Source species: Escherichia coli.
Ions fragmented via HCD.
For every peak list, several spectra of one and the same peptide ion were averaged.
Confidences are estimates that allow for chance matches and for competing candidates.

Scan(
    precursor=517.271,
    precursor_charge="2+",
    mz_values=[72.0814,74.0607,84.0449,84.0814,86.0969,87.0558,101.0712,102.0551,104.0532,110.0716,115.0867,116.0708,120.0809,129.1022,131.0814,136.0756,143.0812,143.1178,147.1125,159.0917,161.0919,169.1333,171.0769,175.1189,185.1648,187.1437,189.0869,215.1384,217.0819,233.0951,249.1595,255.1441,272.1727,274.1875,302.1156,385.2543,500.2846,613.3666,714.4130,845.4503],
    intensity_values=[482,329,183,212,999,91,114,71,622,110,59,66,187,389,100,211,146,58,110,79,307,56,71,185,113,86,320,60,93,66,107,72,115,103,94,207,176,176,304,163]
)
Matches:
1. TSMTLDLPR, probability 99%
Elemental formula: C43H76N12O15S; Theoretical neutral mass: 1032.5274 Da
Explained peaks: [(74.06, "a1"), (86.10, "Imm-L/I"), (104.05, "Imm-M"), (161.09, "a2"), (171.08, "b2-H2O"), (175.12, "y1"), (187.14, "int TL-CO"), (189.09, "b2"), (215.14, "int TL"), (233.10, "int MT"), (255.14, "y2-NH3"), (272.17, "y2"), (302.12, "b3-H2O"), (385.25, "y3"), (500.28, "y4"), (613.37, "y5"), (714.41, "y6"), (845.45, "y7")]